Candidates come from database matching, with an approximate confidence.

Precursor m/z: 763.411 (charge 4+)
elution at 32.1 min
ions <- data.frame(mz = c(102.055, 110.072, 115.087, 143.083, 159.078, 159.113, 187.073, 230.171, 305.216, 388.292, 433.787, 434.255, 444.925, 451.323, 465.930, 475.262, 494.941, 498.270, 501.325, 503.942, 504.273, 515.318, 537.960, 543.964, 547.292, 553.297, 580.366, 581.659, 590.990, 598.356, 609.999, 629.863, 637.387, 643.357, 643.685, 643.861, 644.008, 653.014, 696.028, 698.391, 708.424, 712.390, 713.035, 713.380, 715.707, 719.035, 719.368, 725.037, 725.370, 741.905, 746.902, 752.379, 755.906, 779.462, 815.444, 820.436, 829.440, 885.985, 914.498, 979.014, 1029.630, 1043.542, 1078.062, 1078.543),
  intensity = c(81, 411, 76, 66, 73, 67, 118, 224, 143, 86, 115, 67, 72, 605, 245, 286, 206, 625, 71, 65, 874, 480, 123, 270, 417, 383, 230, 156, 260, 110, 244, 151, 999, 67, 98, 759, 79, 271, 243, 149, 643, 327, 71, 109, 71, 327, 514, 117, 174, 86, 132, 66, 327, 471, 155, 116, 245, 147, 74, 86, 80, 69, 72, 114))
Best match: [+304.2071]-EK[+304.2071]YPC[+57.0215]HSFIGEESVAAGEK[+304.2071] [0.99]
Mods: a TMTpro tag on the N-terminus, a TMTpro tag on K2, carbamidomethylation on C5 and a TMTpro tag on K19; Calculated mass: 3049.6001 Da; Share of listed intensity explained: 68%; Cleavages seen: 17 of 18; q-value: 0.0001
Fragment matches: 102.055 [immonium E] | 110.072 [immonium H] | 115.087 [int(AA-28)] | 143.083 [int(AA)] | 159.078 [int(GE-28)] | 187.073 [int(GE)] | 305.216 [whole tag] | 433.787 [b2^2] | 434.255 [b1] | 451.323 [y1] | 475.262 [b6^3] | 504.273 [b7^3] | 515.318 [b3^2] | 553.297 [b8^3] | 580.366 [y2] | 590.990 [b9^3] | 609.999 [b10^3] | 637.387 [y3] | 643.861 [b5^2] | 653.014 [b11^3] | 696.028 [b12^3] | 708.424 [y4] | 712.390 [b6^2] | 725.037 [b13^3] | 725.370 [b13^3 13C] | 746.902 [b7-18^2] | 755.906 [b7^2] | 779.462 [y5] | 820.436 [b8-18^2] | 829.440 [b8^2] | 885.985 [b9^2] | 914.498 [b10^2] | 979.014 [b11^2] | 1029.630 [b3] | 1043.542 [b12^2] | 1078.543 [b13-17^2]

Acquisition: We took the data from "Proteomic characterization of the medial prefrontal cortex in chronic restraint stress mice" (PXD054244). The sample was obtained from Mus musculus. Conditions of this sample: material: medial prefrontal cortex. For digestion, trypsin was used. The peptides were measured on Orbitrap Fusion Lumos.